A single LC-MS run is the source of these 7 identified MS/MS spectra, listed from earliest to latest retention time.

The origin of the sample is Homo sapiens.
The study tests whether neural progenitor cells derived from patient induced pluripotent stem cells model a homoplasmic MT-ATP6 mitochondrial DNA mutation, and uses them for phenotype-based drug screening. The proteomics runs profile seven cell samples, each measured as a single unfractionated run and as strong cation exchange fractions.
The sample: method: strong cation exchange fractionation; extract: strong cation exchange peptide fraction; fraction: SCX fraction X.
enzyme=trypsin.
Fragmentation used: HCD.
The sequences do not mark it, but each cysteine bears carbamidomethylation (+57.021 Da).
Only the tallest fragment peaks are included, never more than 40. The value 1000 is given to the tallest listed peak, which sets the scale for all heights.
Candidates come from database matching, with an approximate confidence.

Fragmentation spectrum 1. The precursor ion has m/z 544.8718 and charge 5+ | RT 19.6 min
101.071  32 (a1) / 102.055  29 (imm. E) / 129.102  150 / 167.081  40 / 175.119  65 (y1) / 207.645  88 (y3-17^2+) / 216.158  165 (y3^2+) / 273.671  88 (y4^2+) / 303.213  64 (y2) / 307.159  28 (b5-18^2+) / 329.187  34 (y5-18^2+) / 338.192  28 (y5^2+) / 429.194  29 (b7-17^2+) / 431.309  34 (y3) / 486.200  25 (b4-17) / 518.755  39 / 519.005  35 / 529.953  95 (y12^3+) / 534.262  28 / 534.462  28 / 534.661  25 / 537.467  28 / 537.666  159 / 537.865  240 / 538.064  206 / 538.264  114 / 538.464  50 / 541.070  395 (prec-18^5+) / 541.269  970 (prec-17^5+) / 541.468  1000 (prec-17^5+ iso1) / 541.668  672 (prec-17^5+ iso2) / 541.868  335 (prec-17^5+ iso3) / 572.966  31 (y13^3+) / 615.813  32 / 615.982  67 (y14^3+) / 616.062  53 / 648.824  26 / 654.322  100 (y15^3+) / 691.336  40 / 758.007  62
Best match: QMKDKQDEEQRLKEEEEDKKR at M+1
Est. probability: 0.85
Not ruled out: something else, 0.15
Modifications: none
Protein's organism: Homo sapiens
Measured neutral mass: 2719.323 Da (M+1 peak)

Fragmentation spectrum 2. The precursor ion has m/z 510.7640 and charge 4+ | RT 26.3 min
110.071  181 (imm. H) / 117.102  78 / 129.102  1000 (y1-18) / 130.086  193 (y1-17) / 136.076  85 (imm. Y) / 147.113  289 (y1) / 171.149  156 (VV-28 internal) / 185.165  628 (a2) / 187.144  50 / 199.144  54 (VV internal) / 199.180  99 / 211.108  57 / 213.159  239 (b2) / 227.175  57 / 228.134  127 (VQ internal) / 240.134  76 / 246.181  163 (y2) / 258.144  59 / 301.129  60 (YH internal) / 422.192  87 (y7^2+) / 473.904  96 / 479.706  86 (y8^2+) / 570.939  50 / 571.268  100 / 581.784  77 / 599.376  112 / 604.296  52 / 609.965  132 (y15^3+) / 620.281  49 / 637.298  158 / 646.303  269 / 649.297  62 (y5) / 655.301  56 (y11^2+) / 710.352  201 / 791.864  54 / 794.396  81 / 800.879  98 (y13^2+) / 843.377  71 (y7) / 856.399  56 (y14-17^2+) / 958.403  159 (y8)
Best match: IVVQKYHTIN[Deamidated]GHNCEVK
Est. probability: 0.99
Modifications: deamidation on N10
Protein's organism: Homo sapiens
Measured neutral mass: 2039.027 Da

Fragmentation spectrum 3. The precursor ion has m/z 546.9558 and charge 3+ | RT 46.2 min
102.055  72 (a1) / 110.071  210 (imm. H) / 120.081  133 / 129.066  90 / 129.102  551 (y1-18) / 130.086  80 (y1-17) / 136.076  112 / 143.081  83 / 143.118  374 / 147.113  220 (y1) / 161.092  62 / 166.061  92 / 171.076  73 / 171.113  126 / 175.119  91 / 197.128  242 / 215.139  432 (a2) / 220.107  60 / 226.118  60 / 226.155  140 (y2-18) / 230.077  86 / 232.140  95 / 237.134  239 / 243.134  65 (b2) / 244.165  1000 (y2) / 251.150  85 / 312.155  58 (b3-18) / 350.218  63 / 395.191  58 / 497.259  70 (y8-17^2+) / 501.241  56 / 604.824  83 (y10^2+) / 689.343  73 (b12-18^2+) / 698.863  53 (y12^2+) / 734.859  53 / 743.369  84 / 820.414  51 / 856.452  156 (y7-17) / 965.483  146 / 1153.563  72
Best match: EISTPTHWSKLDPK
Est. probability: 0.90
Modifications: none
Protein's organism: Homo sapiens
Measured neutral mass: 1637.846 Da

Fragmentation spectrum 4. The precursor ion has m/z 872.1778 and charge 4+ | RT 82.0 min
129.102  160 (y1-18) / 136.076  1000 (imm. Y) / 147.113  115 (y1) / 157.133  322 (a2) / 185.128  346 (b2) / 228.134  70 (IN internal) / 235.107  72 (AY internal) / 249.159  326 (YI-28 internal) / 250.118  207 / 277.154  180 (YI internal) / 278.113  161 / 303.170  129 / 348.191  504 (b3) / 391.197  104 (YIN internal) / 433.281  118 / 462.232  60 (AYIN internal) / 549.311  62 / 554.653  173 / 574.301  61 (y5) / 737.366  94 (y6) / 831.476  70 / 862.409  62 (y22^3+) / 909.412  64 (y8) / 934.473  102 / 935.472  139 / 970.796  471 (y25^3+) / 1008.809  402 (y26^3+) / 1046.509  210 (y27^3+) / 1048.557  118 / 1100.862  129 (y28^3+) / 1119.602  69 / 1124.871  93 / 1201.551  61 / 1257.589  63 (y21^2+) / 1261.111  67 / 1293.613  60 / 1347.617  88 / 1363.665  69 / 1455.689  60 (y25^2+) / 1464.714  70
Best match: LAYINPDLALEEKNKGNECFQKGDYPQAMK at M+1
Est. probability: 0.90
Modifications: only the fixed ones
Protein's organism: Homo sapiens
Measured neutral mass: 3484.682 Da (M+1 peak)

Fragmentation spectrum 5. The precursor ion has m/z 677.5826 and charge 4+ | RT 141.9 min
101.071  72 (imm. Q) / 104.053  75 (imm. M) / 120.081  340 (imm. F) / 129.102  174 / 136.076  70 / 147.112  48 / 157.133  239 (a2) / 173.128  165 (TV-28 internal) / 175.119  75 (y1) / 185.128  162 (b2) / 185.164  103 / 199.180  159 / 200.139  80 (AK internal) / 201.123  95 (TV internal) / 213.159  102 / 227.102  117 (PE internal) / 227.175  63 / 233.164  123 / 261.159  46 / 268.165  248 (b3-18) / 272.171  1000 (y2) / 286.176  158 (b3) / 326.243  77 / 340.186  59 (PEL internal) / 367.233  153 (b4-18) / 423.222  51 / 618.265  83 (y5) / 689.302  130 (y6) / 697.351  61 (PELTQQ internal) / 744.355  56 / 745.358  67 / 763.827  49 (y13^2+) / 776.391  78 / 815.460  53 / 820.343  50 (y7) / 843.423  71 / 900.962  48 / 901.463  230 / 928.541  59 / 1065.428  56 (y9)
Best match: ALTVPELTQQVFDAKNMMAACDPR at M+1
Est. probability: 0.90
Modifications: only the fixed ones
Protein's organism: Homo sapiens
Measured neutral mass: 2706.301 Da (M+1 peak)

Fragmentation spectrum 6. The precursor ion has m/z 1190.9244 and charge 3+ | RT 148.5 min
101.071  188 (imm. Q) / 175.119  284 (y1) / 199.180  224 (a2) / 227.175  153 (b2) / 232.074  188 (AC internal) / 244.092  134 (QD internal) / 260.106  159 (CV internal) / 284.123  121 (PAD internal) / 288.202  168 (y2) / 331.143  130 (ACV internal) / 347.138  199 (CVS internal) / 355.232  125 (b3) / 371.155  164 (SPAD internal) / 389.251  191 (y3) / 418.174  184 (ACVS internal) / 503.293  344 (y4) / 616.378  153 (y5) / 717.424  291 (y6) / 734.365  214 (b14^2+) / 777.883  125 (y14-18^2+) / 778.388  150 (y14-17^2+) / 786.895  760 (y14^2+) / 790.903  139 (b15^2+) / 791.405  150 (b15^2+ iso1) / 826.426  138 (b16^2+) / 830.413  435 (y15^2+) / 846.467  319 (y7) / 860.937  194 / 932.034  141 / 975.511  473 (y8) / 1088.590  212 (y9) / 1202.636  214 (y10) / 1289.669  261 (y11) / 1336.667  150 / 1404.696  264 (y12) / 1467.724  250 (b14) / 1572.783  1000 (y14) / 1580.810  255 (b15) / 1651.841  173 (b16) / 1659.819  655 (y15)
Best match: LLQDSLGGNSHTLMIACVSPADSNLEETLNTLR at M+1
Est. probability: 0.90
Modifications: only the fixed ones
Protein's organism: Homo sapiens
Measured neutral mass: 3569.751 Da (M+1 peak)

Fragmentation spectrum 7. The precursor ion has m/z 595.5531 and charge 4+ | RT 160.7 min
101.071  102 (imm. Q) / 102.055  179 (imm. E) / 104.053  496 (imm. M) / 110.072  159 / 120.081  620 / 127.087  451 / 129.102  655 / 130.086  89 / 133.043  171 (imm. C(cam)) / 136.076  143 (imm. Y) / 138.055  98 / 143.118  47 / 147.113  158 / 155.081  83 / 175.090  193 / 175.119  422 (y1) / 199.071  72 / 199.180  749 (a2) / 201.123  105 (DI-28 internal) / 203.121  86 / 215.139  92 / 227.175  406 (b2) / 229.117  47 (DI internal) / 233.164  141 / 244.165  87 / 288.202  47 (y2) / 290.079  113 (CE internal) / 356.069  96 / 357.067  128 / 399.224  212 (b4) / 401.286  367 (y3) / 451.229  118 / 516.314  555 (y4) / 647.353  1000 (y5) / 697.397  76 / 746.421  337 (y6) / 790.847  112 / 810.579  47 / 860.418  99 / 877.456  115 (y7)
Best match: IIGDPYKVQQACEMVMDILR
Est. probability: 0.90
Modifications: only the fixed ones
Protein's organism: Homo sapiens
Measured neutral mass: 2378.183 Da